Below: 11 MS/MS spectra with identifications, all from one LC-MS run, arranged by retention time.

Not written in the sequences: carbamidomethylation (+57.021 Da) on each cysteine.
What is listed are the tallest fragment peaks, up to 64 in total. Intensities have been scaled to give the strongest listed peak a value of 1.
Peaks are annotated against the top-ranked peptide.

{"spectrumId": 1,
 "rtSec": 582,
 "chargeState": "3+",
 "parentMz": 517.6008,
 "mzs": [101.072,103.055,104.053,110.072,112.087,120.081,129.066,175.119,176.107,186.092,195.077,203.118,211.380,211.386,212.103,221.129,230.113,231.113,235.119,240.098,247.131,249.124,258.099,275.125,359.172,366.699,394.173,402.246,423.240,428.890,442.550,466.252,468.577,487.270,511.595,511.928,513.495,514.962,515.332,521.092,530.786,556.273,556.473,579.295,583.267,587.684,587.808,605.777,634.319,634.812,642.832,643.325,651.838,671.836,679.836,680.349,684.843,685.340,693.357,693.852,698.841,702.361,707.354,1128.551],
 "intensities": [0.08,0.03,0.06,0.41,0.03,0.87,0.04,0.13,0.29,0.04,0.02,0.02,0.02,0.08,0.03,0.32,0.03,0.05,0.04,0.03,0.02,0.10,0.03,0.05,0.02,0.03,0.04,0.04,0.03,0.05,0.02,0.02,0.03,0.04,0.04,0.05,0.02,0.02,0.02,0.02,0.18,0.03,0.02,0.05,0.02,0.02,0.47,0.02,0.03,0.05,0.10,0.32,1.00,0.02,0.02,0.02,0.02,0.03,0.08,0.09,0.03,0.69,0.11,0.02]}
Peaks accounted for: 101.072 = imm Q, 110.072 = imm H, 112.087 = imm R-NH3, 120.081 = imm F, 175.119 = y1, 212.103 = internal-TQ-H2O, 221.129 = a2, 230.113 = internal-TQ, 231.113 = b2-H2O, 249.124 = b2, 359.172 = b3-H2O, 366.699 = y5++, 423.240 = y6++, 468.577 = y11+++, 487.270 = y7++, 511.595 = p-H2O+++, 511.928 = p-NH3+++, 530.786 = y8++, 579.295 = y9-NH3++, 587.808 = y9++, 642.832 = y10-H2O++, 643.325 = y10-NH3++, 651.838 = y10++, 679.836 = b11-H2O++, 693.357 = y11-H2O++, 693.852 = y11-NH3++, 702.361 = y11++
Candidate sequences:
1. FTQNSQLYTHRR: very strong, 99%
PTMs: none; Monoisotopic mass: 1549.7750 Da; Bond coverage: 8 of 11; Measured neutral mass: 1549.781 Da; Order not fixed by the main ion series: Y8-R11

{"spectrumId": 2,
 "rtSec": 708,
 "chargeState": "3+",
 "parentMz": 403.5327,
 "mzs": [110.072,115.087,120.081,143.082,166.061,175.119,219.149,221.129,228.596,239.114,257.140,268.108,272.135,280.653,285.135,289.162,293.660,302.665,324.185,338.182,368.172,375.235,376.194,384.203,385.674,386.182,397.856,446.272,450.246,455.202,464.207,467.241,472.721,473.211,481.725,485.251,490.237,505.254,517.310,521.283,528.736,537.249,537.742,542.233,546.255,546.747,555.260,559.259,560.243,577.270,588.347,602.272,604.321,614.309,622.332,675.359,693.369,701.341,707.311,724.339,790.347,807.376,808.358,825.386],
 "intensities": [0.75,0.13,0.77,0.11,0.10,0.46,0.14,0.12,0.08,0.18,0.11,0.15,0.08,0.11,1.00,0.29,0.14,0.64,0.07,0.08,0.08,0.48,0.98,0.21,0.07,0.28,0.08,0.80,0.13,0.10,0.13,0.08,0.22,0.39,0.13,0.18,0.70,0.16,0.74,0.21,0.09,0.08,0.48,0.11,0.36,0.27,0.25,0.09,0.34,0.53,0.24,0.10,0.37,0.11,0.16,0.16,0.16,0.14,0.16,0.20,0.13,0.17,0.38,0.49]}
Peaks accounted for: 110.072 = imm H, 120.081 = imm F, 175.119 = y1, 219.149 = a2, 239.114 = internal-HT, 257.140 = internal-FH-CO, 272.135 = y2-NH3, 285.135 = internal-FH, 289.162 = y2, 368.172 = internal-FHT-H2O, 376.194 = y3, 384.203 = b3, 386.182 = internal-FHT, 397.856 = p-NH3+++, 467.241 = b4-H2O, 472.721 = y8-H2O++, 473.211 = y4-NH3, 481.725 = y8++, 485.251 = b4, 490.237 = y4, 546.255 = y9-H2O++, 546.747 = y9-NH3++, 555.260 = y9++, 559.259 = y5-H2O, 560.243 = y5-NH3, 577.270 = y5, 614.309 = b5-H2O, 701.341 = b6-H2O, 707.311 = y6-NH3, 724.339 = y6, 807.376 = y7-H2O, 808.358 = y7-NH3, 825.386 = y7
Candidate sequences:
1. VFHTFSNSNR: very strong, 99%
PTMs: none; Monoisotopic mass: 1207.5734 Da; Bond coverage: 9 of 9; Measured neutral mass: 1207.576 Da; Order not fixed by the main ion series: none
Likely also present: VAHAAATAAASLR (3+, m/z 403.90): 375.235 = y3, 446.272 = y4, 450.246 = b5, 517.310 = y5, 521.283 = b6, 588.347 = y6, 622.332 = b7, 693.369 = b8

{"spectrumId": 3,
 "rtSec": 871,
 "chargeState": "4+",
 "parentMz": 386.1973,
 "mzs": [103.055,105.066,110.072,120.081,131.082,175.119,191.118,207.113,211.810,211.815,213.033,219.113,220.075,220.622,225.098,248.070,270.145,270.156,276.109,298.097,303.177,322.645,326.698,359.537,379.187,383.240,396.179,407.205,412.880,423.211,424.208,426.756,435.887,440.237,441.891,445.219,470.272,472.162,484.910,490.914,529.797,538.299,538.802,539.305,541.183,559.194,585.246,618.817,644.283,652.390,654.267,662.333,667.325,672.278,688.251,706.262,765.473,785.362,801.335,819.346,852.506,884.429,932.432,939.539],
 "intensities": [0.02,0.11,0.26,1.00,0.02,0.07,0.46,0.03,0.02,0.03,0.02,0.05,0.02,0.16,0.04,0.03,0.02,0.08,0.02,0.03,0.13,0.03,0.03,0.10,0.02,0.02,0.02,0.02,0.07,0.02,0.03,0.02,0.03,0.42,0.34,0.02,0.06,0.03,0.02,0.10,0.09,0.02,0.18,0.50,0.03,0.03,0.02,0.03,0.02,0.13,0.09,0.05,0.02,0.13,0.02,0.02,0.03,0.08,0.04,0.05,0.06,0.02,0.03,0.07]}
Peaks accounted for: 110.072 = imm H, 120.081 = imm F, 175.119 = y1, 191.118 = a2, 219.113 = b2, 220.075 = internal-SC-CO, 220.622 = y3++, 225.098 = internal-HS, 248.070 = internal-SC, 270.156 = y4++, 298.097 = internal-CH, 303.177 = y2, 326.698 = y5++, 359.537 = y9+++, 383.240 = y6++, 412.880 = y10+++, 423.211 = y3-NH3, 426.756 = y7++, 440.237 = y3, 441.891 = y11+++, 470.272 = y8++, 472.162 = internal-SCHS, 490.914 = y12+++, 529.797 = y9-H2O++, 538.802 = y9++, 539.305 = y4, 618.817 = y10++, 652.390 = y5, 662.333 = y11++, 765.473 = y6, 852.506 = y7, 939.539 = y8
Candidate sequences:
1. AFSCHSSLIVHQR: very strong, 99%
PTMs: only the fixed ones; Monoisotopic mass: 1540.7569 Da; Bond coverage: 12 of 12; Measured neutral mass: 1540.760 Da; Order not fixed by the main ion series: none

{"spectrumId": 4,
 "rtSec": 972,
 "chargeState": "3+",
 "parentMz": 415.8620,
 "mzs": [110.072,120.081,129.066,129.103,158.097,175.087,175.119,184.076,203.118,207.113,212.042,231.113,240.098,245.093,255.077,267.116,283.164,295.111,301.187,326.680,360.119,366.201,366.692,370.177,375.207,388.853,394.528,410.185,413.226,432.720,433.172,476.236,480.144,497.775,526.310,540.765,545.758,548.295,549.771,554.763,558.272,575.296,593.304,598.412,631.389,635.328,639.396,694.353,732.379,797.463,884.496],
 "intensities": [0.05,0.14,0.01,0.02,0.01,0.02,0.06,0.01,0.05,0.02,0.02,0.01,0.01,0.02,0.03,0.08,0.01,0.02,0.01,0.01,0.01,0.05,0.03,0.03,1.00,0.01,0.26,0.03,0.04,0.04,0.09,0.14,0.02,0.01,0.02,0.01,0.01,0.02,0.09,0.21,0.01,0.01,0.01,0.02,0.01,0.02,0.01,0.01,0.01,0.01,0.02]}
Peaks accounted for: 120.081 = imm F, 175.119 = y1, 231.113 = b2-CH4SO, 267.116 = a2, 283.164 = y4++, 295.111 = b2, 326.680 = y5++, 366.201 = y6-H2O++, 366.692 = y6-NH3++, 375.207 = y6++, 394.528 = p-CH4SO+++, 410.185 = p-NH3+++, 432.720 = y7++, 433.172 = b4-CH4SO, 476.236 = y8++, 540.765 = y9-H2O++, 548.295 = y4-NH3, 549.771 = y9++, 575.296 = internal-PSSFR, 635.328 = y5-NH3, 732.379 = y6-NH3
Candidate sequences:
1. M(ox)FSDPSSFRR: very strong, 99%
PTMs: oxidation on M1; Monoisotopic mass: 1244.5608 Da; Bond coverage: 7 of 9; Measured neutral mass: 1244.564 Da; Order not fixed by the main ion series: S7-R9
Likely also present: FSQSSALITHR (3+, m/z 416.22): 413.226 = y3, 526.310 = y4, 639.396 = y5, 797.463 = y7, 884.496 = y8

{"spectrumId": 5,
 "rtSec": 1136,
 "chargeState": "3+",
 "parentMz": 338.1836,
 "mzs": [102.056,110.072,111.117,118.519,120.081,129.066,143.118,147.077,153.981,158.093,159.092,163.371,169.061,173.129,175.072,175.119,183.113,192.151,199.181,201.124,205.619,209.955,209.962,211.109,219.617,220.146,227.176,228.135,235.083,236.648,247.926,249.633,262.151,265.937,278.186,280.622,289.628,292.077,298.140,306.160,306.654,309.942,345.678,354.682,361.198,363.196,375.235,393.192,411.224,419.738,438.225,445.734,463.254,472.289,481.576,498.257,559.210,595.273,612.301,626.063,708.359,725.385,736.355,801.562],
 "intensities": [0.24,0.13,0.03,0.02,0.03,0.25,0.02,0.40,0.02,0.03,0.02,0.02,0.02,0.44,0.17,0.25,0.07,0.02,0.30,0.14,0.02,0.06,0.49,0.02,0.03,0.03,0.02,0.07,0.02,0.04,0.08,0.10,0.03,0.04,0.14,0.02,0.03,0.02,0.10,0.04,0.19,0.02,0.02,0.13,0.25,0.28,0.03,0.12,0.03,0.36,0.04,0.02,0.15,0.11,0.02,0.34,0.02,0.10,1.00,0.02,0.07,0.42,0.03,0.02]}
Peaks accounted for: 110.072 = imm H, 147.077 = a2, 158.093 = y1-NH3, 159.092 = imm W, 173.129 = internal-SL-CO, 175.072 = b2, 175.119 = y1, 183.113 = internal-SL-H2O, 199.181 = internal-LI-CO, 201.124 = internal-SL, 227.176 = internal-LI, 228.135 = internal-IN, 249.633 = y3++, 298.140 = y4-NH3++, 306.654 = y4++, 354.682 = y5-NH3++, 361.198 = y2, 363.196 = y5++, 411.224 = y6-NH3++, 419.738 = y6++, 463.254 = y7++, 498.257 = y3, 595.273 = y4-NH3, 612.301 = y4, 708.359 = y5-NH3, 725.385 = y5
Candidate sequences:
1. SSLINHWR: very strong, 99%
PTMs: none; Monoisotopic mass: 1011.5250 Da; Bond coverage: 7 of 7; Measured neutral mass: 1011.529 Da; Order not fixed by the main ion series: none

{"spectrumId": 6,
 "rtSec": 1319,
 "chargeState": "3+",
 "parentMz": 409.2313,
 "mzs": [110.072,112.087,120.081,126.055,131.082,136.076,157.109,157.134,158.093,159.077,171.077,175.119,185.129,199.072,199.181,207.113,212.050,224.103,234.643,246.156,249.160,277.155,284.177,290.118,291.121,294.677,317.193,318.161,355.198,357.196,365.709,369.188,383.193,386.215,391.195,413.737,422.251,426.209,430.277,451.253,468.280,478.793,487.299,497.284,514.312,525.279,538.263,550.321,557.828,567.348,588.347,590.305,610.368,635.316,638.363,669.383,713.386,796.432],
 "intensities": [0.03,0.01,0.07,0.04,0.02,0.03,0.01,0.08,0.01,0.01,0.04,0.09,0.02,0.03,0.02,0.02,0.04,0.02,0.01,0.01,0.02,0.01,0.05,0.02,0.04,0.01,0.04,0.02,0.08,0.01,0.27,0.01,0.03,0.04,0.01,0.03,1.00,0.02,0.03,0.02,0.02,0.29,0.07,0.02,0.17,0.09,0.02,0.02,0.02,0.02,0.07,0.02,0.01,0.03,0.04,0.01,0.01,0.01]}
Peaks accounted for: 110.072 = imm H, 112.087 = imm R-NH3, 131.082 = internal-SA-CO, 136.076 = imm Y, 157.109 = y1-H2O, 157.134 = internal-AI-CO, 158.093 = y1-NH3, 159.077 = internal-SA, 171.077 = a2, 175.119 = y1, 185.129 = internal-AI, 199.072 = b2, 234.643 = y3++, 249.160 = internal-LY-CO, 277.155 = internal-LY, 284.177 = y4++, 355.198 = a4, 357.196 = y5-NH3++, 365.709 = y5++, 383.193 = b4, 413.737 = y6-NH3++, 422.251 = y6++, 451.253 = y3-NH3, 468.280 = y3, 478.793 = y7++, 514.312 = y8++, 550.321 = y4-NH3, 557.828 = y9++, 567.348 = y4, 713.386 = y5-NH3
Candidate sequences:
1. (pyro)-QSAILYVHRR: very strong, 99%
PTMs: cyclisation to pyroglutamate on the N-terminus; Monoisotopic mass: 1224.6727 Da; Bond coverage: 8 of 9; Measured neutral mass: 1224.672 Da; Order not fixed by the main ion series: H8-R9

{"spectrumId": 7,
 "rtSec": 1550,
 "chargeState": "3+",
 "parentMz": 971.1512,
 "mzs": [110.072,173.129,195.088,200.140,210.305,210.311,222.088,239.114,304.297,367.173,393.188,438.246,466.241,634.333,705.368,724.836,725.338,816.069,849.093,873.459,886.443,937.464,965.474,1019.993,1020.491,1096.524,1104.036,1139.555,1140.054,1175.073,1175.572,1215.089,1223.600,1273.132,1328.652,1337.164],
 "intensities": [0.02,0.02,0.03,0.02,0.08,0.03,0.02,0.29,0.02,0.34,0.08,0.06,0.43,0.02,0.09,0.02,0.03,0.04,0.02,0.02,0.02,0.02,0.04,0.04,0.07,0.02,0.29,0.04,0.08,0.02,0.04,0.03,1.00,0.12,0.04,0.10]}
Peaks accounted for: 110.072 = imm H, 239.114 = b2, 367.173 = b3, 438.246 = a4, 466.241 = b4, 634.333 = b6, 705.368 = b7, 849.093 = y24+++, 873.459 = b9, 937.464 = y26+++, 965.474 = p-NH3+++, 1019.993 = y18++, 1020.491 = y18++ M+1, 1104.036 = y20++, 1139.555 = y21++, 1140.054 = y21++ M+1, 1175.073 = y22++, 1175.572 = y22++ M+1, 1215.089 = y23-NH3++, 1223.600 = y23++, 1273.132 = y24++, 1328.652 = y25-NH3++, 1337.164 = y25++
Candidate sequences:
1. THQVPAAPAPCPCPVCGRPLANQGSLR: strong, 90%
PTMs: only the fixed ones; Monoisotopic mass: 2910.4164 Da; Bond coverage: 8 of 26; Measured neutral mass: 2910.432 Da; Order not fixed by the main ion series: P8-A9, P10-R27

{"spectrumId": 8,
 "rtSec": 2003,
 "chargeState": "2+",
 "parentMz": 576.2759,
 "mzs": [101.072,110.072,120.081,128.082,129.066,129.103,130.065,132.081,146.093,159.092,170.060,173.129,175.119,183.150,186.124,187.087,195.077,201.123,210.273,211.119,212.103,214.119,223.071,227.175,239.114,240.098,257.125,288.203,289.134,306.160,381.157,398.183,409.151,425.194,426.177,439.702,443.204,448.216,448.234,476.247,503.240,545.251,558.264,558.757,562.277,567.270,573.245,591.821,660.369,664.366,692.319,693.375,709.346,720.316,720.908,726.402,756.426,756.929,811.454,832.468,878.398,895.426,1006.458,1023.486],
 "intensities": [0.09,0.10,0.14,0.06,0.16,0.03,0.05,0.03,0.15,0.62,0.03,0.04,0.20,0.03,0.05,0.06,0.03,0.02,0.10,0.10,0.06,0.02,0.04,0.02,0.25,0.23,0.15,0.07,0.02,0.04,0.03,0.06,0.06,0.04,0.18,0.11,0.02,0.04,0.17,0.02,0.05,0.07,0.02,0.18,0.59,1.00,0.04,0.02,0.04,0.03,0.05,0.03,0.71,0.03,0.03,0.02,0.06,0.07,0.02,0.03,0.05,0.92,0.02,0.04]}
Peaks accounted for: 101.072 = a1, 120.081 = imm F, 159.092 = imm W, 175.119 = y1, 239.114 = b2-H2O, 240.098 = b2-NH3, 257.125 = b2, 288.203 = y2, 425.194 = b3-H2O, 426.177 = b3-NH3, 439.702 = y6-NH3++, 443.204 = b3, 448.216 = y6++, 448.234 = y3, 545.251 = y4-NH3, 562.277 = y4, 567.270 = p-H2O++, 573.245 = b4-NH3, 692.319 = y5-NH3, 709.346 = y5, 878.398 = y6-NH3, 895.426 = y6, 1006.458 = y7-NH3, 1023.486 = y7
Candidate sequences:
1. QQWFNCIR: very strong, 99%
PTMs: only the fixed ones; Monoisotopic mass: 1150.5342 Da; Bond coverage: 7 of 7; Measured neutral mass: 1150.537 Da; Order not fixed by the main ion series: none

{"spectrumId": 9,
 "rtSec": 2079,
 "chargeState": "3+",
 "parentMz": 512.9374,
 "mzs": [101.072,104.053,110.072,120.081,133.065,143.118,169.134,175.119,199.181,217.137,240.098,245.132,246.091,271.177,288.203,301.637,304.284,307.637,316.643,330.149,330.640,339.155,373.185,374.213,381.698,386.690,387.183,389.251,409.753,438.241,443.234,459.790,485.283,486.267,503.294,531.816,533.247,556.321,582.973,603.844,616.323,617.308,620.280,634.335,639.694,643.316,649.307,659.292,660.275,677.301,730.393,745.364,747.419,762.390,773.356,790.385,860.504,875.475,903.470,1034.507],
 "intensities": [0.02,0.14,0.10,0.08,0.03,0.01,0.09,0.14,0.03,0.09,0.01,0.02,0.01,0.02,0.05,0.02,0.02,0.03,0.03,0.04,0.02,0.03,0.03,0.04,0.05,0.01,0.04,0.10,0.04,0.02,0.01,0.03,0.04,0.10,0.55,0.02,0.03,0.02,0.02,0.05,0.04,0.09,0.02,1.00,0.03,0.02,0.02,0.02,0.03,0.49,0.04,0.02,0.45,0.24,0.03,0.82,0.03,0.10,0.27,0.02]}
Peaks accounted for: 104.053 = imm M, 120.081 = imm F, 175.119 = y1, 217.137 = internal-LM-CO, 245.132 = internal-LM, 246.091 = internal-MN, 271.177 = y2-NH3, 288.203 = y2, 301.637 = b5-H2O++, 330.149 = b6-H2O++, 330.640 = b6-NH3++, 339.155 = b6++, 374.213 = y6++, 386.690 = b7-H2O++, 387.183 = b7-NH3++, 389.251 = y3, 443.234 = b8-H2O++, 485.283 = y4-H2O, 486.267 = y4-NH3, 503.294 = y4, 533.247 = b4, 616.323 = y5-H2O, 620.280 = b5, 634.335 = y5, 649.307 = a6, 659.292 = b6-H2O, 660.275 = b6-NH3, 677.301 = b6, 730.393 = y6-NH3, 747.419 = y6, 762.390 = a7, 773.356 = b7-NH3, 790.385 = b7, 860.504 = y7, 875.475 = a8, 903.470 = b8, 1034.507 = b9
Candidate sequences:
1. FRDNSGLLMNTLR: very strong, 99%
PTMs: none; Monoisotopic mass: 1535.7878 Da; Bond coverage: 9 of 12; Measured neutral mass: 1535.790 Da; Order not fixed by the main ion series: F1-N4

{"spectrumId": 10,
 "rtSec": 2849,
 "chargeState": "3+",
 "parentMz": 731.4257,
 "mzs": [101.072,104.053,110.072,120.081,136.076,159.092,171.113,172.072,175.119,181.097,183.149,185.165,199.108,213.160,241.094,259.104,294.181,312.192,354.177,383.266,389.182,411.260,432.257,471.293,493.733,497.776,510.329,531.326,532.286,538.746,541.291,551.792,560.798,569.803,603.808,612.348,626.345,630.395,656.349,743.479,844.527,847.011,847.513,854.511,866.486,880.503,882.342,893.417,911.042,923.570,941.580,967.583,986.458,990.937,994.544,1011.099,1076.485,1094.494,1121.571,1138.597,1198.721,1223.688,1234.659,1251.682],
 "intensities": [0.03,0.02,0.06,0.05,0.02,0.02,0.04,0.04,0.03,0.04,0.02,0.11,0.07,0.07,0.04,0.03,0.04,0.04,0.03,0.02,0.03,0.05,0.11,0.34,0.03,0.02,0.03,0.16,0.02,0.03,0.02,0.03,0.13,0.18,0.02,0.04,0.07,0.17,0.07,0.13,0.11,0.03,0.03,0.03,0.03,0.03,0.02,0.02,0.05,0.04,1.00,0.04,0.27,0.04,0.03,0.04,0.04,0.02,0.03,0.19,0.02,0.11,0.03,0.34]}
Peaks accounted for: 101.072 = imm Q, 171.113 = internal-GI, 172.072 = b2, 175.119 = y1, 181.097 = internal-PT-H2O, 185.165 = internal-LV-CO, 199.108 = internal-PT, 213.160 = internal-LV, 241.094 = b3-H2O, 259.104 = b3, 294.181 = internal-IPT-H2O, 312.192 = internal-IPT, 354.177 = b4-H2O, 411.260 = internal-PTLV, 432.257 = y4, 471.293 = y9++, 497.776 = b9++, 510.329 = internal-PTLVV, 531.326 = y5, 532.286 = b10-H2O++, 541.291 = b10++, 560.798 = b11-H2O++, 569.803 = b11++, 626.345 = b12++, 630.395 = y6, 656.349 = b6, 743.479 = y7, 844.527 = y8, 847.011 = y16++, 847.513 = y16++ M+1, 866.486 = b8, 911.042 = y17++, 923.570 = y9-H2O, 941.580 = y9, 967.583 = y18++, 994.544 = b9, 1011.099 = y19++, 1121.571 = b11-NH3, 1138.597 = b11, 1198.721 = y12, 1223.688 = a12, 1234.659 = b12-NH3, 1251.682 = b12
Candidate sequences:
1. NGSLQRPLQSGIPTLVVGSLR: very strong, 99%
PTMs: none; Monoisotopic mass: 2191.2437 Da; Bond coverage: 16 of 20; Measured neutral mass: 2191.255 Da; Order not fixed by the main ion series: N1-G2, P7-L8, G18-L20

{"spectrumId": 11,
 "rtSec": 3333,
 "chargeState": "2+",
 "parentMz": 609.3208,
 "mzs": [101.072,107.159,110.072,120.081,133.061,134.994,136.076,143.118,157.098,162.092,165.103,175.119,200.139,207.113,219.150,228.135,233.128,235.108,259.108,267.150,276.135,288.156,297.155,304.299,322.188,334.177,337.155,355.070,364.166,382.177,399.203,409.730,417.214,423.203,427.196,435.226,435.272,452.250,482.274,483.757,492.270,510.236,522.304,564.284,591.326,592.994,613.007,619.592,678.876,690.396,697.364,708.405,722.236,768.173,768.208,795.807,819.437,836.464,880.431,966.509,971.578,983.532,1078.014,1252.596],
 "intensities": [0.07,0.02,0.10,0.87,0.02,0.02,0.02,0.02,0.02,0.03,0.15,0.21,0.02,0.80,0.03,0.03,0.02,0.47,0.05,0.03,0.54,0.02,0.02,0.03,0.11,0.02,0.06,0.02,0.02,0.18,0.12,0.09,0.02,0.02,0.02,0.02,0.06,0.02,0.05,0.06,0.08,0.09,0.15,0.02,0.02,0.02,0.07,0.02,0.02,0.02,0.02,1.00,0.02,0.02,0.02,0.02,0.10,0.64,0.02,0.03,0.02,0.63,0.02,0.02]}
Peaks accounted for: 101.072 = imm Q, 120.081 = imm F, 175.119 = y1, 200.139 = internal-QV-CO, 207.113 = a2, 228.135 = internal-QV, 235.108 = b2, 276.135 = internal-FQ, 288.156 = internal-SSL, 322.188 = y2, 364.166 = b3-H2O, 382.177 = b3, 409.730 = y7-H2O++, 423.203 = internal-FFQ, 435.226 = internal-SSLF, 435.272 = y3, 483.757 = y8-NH3++, 492.270 = y8++, 510.236 = b4, 522.304 = y4, 591.326 = y5-H2O, 690.396 = y6-H2O, 708.405 = y6, 819.437 = y7-NH3, 836.464 = y7, 966.509 = y8-NH3, 983.532 = y8
Candidate sequences:
1. SFFQVSSLFR: very strong, 99%
PTMs: none; Monoisotopic mass: 1216.6241 Da; Bond coverage: 7 of 9; Measured neutral mass: 1216.627 Da; Order not fixed by the main ion series: S1-F2, V5-S6

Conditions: The material is from Homo sapiens. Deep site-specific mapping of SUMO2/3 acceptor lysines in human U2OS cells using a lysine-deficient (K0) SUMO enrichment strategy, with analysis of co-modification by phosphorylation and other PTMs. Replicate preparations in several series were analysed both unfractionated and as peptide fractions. Sample conditions: strain: U2OS; material: cells; method: Q Exactive HF; fraction: F6. For digestion, trypsin was used. For these spectra the fragmentation method was HCD.